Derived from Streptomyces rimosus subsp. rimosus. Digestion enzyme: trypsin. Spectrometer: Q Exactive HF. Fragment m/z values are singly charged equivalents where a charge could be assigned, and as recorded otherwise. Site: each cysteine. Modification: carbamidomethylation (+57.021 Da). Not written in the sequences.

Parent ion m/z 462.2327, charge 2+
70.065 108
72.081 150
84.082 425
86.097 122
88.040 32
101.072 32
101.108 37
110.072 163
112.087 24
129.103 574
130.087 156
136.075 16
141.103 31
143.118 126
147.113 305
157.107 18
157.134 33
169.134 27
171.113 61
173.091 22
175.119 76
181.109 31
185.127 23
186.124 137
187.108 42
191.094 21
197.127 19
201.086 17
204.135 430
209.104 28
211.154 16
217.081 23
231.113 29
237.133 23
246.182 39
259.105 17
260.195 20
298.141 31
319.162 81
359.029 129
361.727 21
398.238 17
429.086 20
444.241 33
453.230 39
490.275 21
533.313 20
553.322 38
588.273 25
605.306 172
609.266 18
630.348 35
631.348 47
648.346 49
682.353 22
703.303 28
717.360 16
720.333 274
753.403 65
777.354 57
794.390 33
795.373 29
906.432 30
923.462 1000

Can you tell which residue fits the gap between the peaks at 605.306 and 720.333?
The match is aspartate (D): gap 115.027, residue mass 115.027.

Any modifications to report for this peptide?
No modification to report.

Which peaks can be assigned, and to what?
147.113  y1+ +K
204.135  y2+ +G
319.162  y3+ +D
490.275  b4+
605.306  b5+ +D
720.333  b6+ +D
777.354  b7+ +G
129.103  y1-H2O+
130.087  y1-NH3+
186.124  y2-H2O+
187.108  y2-NH3+
237.133  b4-NH3++
703.303  b6-NH3+
453.230  p-H2O++
923.462  p+
72.081  imm. V
84.082  imm. K-NH3
88.040  imm. D
101.108  imm. K
112.087  imm. R-NH3

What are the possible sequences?
RVFSDDGK
Conf.: fairly confident, 95%

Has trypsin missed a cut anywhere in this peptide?
The chain stayed uncut after R1, which makes 1.

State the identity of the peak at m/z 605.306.
m/z 605.306, ion b5+, the first 5 residues (RVFSD), charge 1+.